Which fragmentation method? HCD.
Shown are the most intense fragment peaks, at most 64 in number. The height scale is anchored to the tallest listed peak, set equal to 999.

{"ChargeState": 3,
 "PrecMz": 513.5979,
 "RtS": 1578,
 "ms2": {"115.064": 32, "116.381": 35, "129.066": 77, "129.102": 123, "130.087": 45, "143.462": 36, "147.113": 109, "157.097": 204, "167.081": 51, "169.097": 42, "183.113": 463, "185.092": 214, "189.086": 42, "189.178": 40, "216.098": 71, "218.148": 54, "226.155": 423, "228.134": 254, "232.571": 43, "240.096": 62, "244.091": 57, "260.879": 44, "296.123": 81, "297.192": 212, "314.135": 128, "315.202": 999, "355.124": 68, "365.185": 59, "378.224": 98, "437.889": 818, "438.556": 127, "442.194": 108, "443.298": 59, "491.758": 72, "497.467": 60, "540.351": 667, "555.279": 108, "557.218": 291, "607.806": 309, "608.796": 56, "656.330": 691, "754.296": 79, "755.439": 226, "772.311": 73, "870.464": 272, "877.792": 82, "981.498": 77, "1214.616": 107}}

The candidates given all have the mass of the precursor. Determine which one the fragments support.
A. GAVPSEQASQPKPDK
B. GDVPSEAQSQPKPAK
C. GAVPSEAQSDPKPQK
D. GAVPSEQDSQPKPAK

Best fit: D
Ion matches (b and y): 7 for A, 7 for B, 6 for C and 12 for D.

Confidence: 99%
Annotated peaks:
* 315.202 = y3
* 437.889 = y12+++
* 656.330 = y12++
* 540.351 = y5
* 226.155 = PK internal
* 607.806 = y11++
* 557.218 = PSEQD internal
* 870.464 = y8
* 228.134 = b3
* 755.439 = y7
* 185.092 = PS internal
* 297.192 = y3-H2O
* 157.097 = PS-CO internal
* 314.135 = PSE internal
* 129.102 = y1-H2O
* 147.113 = y1
* 555.279 = y10-H2O++
* 442.194 = PSEQ internal
* 378.224 = y7++
* 296.123 = PSE-H2O internal
* 129.066 = b2
* 981.498 = y9-NH3
* 216.098 = SQ internal
* 443.298 = y4
* 244.091 = QD internal
* 218.148 = y2
* 167.081 = PS-H2O internal
* 130.087 = y1-NH3
* 169.097 = PA internal